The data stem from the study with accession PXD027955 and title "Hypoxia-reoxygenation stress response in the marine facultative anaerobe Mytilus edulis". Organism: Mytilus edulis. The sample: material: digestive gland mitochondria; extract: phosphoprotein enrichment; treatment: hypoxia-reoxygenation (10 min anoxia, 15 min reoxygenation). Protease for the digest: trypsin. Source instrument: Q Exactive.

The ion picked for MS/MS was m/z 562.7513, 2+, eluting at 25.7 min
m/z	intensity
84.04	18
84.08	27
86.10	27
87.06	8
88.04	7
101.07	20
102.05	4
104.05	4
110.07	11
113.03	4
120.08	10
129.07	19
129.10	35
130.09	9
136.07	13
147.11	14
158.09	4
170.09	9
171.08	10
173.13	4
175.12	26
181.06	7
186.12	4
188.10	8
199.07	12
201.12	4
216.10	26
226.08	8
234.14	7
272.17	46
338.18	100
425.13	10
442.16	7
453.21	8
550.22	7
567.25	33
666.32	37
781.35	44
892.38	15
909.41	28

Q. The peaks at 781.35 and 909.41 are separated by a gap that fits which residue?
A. The distance between the peaks is 128.06, which fits the residue mass of glutamine (Q), 128.06.

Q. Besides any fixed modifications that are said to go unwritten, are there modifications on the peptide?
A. Negative.

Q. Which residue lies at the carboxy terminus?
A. R = arginine.

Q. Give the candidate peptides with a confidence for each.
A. TNQDVNDYR (confident)

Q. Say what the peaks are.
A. 175.12 -> y1, 338.18 -> y2, 453.21 -> y3, 567.25 -> y4, 666.32 -> y5, 781.35 -> y6, 909.41 -> y7, 216.10 -> b2, 158.09 -> y1-NH3, 550.22 -> y4-NH3, 892.38 -> y7-NH3, 199.07 -> b2-NH3, 442.16 -> b4-NH3, 188.10 -> a2, 84.04 -> imm(Q-NH3), 87.06 -> imm(N), 88.04 -> imm(D), 101.07 -> imm(Q), 136.07 -> imm(Y)